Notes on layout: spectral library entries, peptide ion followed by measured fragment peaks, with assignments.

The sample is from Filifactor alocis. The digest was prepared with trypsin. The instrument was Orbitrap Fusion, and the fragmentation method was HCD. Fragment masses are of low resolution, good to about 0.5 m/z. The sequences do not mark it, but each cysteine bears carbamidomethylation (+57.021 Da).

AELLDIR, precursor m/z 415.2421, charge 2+
147.0 1%
155.0 16%
156.0 4%
157.1 1%
158.1 3% y1-17
172.1 2%
173.0 50% a2
173.9 5%
175.1 9% y1
176.0 1%
185.2 4%
197.2 2%
199.2 6%
201.1 42% b2
202.1 3%
203.2 2%
213.1 3%
215.2 3%
216.1 2%
227.2 2%
229.2 3%
246.2 1%
258.9 1%
271.1 4% y2-17
288.2 100% y2
289.2 14%
314.1 4% b3
315.3 2%
342.1 5%
343.0 3%
357.9 1%
373.9 1%
386.2 2% y3-17
403.1 20% y3
404.0 4% y3 M+1
409.6 2%
427.2 1%
428.9 1%
465.9 1%
499.2 1%
516.3 19% y4
517.3 6% y4 M+1
588.3 1%
594.6 1%
595.3 1%
612.3 1%
629.4 44% y5
630.3 21% y5 M+1
740.4 5% y6-18
758.5 6% y6
759.3 2% y6 M+1
Est. probability: 99%

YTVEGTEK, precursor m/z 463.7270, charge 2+
147.0 19% y1
173.1 13%
192.1 64%
193.1 10%
201.2 6%
202.1 7%
214.0 10%
229.1 6%
230.1 5%
237.1 77% a2
238.3 8%
247.1 22% b2-18
258.1 9% y2-18
265.0 27% b2
270.1 6%
276.0 8% y2
334.1 6%
337.1 5%
341.0 4%
342.1 10%
343.0 6%
346.2 7% b3-18
357.7 13%
358.9 8%
359.7 10%
361.0 7%
371.4 5%
381.2 7%
383.0 9%
387.2 5%
397.8 11%
398.7 13%
399.3 5%
416.2 11% y4-18
417.2 6%
429.4 5%
430.2 7%
431.2 6%
433.6 4%
434.2 32% y4
435.6 10%
442.5 18%
445.3 7%
452.0 5%
455.2 5%
470.0 6%
474.7 5%
498.2 5%
516.1 7%
518.0 4%
545.2 14% y5-18
546.2 7%
563.2 35% y5
564.1 12% y5 M+1
617.3 10%
626.3 5%
644.4 5%
662.3 100% y6
663.3 22% y6 M+1
714.3 18%
745.5 5%
763.3 60% y7
764.4 20% y7 M+1
773.4 10%
Est. probability: 99%

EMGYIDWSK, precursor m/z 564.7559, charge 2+
147.0 29% y1
157.1 12%
159.1 12% immonium W
167.0 63%
171.1 10%
173.1 11%
185.1 60%
187.2 10%
193.0 55%
201.1 11%
215.1 24%
216.2 14%
217.1 21% y2-17
221.1 11%
233.0 47% a2
234.1 39%
235.0 9%
243.0 26% b2-18
245.3 10%
261.1 12% b2
300.1 14% b3-18
331.0 19%
339.1 10%
360.3 17%
414.5 11%
420.2 46% y3
421.2 11% y3 M+1
423.4 9%
435.2 44%
436.0 10%
441.4 9%
446.1 11%
449.2 11%
457.1 14%
463.1 14% b4-18
466.6 9%
475.4 17%
476.3 21%
476.9 9%
488.4 9%
517.4 10%
527.3 9%
535.2 89% y4
536.2 32% y4 M+1
538.5 12%
545.6 10%
547.3 11%
590.2 28%
611.6 12%
630.2 10%
648.4 94% y5
649.3 25% y5 M+1
652.1 10%
659.6 11%
703.5 27%
715.1 12%
762.4 10%
811.3 18% y6
812.3 11% y6 M+1
816.2 9%
857.5 12%
867.6 11%
868.4 100% y7
869.4 42% y7 M+1
Est. probability: 99%